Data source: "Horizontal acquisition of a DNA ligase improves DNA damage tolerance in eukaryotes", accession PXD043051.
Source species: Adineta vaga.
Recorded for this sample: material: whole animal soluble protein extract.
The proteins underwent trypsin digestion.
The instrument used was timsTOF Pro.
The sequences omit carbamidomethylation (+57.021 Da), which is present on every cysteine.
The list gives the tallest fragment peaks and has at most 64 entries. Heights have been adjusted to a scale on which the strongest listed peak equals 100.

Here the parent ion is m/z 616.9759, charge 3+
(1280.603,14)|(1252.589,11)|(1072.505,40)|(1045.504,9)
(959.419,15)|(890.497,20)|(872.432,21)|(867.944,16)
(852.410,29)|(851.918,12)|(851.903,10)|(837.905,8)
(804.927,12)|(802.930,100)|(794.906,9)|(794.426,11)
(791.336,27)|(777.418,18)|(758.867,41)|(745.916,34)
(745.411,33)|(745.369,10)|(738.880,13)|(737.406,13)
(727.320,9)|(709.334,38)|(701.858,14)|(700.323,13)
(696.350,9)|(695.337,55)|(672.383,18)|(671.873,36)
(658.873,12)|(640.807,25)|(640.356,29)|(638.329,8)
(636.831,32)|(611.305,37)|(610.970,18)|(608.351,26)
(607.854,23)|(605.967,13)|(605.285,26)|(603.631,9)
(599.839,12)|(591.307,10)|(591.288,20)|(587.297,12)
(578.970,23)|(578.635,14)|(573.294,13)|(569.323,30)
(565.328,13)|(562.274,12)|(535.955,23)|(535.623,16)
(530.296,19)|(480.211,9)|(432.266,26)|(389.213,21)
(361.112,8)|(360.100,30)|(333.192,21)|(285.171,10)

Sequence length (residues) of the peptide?
15 residues long.

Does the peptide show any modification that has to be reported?
No reportable modification.

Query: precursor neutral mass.
Evaluating 3 × (m/z − 1.00728) gives 1847.906 Da.

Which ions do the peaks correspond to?
y2 = 333.192, b3 = 360.100, y6(2+) = 389.213, y3 = 432.266, b8(2+) = 480.211, y13(3+) = 535.623, y13(3+)+i = 535.955, y4 = 569.323, y14(3+) = 578.635, y14(3+)+i = 578.970, b10(2+) = 605.285, y10(2+) = 607.854, y10(2+)+i = 608.351, prec-H2O(3+) = 610.970, prec-NH3(3+) = 611.305, y5 = 640.356, b11(2+) = 640.807, y11(2+) = 671.873, b12-H2O(2+) = 700.323, b12(2+) = 709.334, y12(2+) = 745.411, y12(2+)+i = 745.916, b13(2+) = 758.867, y6 = 777.418, b6 = 791.336, y13-NH3(2+) = 794.426, y13(2+) = 802.930, b14(2+) = 851.903, y7 = 890.497, b8 = 959.419, b9 = 1072.505, b11 = 1280.603

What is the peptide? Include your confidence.
* DEDFQRPAIHAHVWK | 0.95